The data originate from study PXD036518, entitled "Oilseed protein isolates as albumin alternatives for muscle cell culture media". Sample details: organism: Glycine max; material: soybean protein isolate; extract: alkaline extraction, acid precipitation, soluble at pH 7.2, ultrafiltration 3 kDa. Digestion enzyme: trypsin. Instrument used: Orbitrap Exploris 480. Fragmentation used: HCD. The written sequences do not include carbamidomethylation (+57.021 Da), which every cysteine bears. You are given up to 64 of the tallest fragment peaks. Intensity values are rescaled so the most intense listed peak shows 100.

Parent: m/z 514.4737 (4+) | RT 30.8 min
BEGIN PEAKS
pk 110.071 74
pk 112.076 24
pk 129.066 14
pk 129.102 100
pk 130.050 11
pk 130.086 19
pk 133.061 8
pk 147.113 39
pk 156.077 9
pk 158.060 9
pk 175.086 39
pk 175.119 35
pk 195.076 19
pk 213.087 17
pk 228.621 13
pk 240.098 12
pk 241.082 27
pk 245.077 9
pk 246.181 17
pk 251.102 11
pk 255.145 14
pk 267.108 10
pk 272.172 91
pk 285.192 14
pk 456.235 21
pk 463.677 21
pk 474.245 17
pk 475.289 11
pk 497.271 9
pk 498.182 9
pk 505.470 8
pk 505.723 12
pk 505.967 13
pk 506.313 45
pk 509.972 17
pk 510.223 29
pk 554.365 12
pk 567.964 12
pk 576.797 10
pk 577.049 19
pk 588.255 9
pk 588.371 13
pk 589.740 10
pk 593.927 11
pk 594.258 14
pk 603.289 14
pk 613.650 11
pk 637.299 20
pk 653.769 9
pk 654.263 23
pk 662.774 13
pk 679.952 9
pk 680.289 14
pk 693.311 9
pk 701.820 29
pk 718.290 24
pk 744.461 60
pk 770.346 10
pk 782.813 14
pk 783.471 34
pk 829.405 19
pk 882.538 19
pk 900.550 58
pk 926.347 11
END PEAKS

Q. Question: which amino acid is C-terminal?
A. R, arginine.

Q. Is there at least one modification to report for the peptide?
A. Yes, oxidation on W13.

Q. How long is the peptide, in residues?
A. It has 15 residues.

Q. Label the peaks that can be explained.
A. 175.119 [y1+ +R], 272.172 [y2+ +P], 474.245 [y3+ +W[Oxidation]], 603.289 [y4+ +E], 637.299 [y9++], 701.820 [y10++ +E], 770.346 [y11++ +H], 662.774 [b10++], 255.145 [y2-NH3+], 456.235 [y3-H2O+], 693.311 [y10-NH3++], 240.098 [b2-H2O+], 241.082 [b2-NH3+], 498.182 [b4-H2O+], 589.740 [b9-NH3++], 653.769 [b10-H2O++], 654.263 [b10-NH3++], 718.290 [b11-NH3++], 782.813 [b12-NH3++], 509.972 [prec-H2O++++], 510.223 [prec-NH3++++], 110.071 [imm. H]

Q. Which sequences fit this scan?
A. {"QEEEHEQREEQEW[Oxidation]PR": 0.90}

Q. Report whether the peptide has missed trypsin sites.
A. missed=1; after R8.

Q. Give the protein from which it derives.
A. Beta-conglycinin alpha subunit 1 (CG-3, P0DO16, Glycine max), residues 113 to 127 (shared; other genes: 2).